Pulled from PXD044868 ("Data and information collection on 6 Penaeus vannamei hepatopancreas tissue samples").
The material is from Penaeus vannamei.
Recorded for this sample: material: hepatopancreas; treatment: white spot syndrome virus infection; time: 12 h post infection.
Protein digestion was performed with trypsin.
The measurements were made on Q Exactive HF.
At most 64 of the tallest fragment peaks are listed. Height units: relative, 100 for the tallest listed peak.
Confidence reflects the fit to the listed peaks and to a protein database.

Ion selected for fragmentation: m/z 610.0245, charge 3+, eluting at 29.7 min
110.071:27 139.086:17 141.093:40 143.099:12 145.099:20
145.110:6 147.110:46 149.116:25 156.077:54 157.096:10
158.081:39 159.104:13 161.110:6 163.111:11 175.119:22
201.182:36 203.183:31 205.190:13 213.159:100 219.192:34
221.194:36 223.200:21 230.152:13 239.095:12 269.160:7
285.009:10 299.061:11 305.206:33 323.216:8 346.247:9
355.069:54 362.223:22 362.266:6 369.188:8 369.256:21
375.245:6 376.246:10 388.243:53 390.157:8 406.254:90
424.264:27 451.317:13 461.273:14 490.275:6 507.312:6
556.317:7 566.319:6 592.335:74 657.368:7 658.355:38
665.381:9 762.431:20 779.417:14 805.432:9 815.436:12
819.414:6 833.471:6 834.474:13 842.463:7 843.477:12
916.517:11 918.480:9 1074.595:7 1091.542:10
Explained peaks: 175.119 y(1); 556.317 y(5); 657.368 y(6); 815.436 y(8); 1091.542 y(10); 369.256 b(1)(2+); 507.312 b(3)(2+); 665.381 b(7)(2+); 369.188 y(3)-NH3
Leading candidate: [+304.2054]-K[+304.2054]FESATGLPNR (prob. 80%); or other (prob. 20%)
Observed mass: 1827.052 Da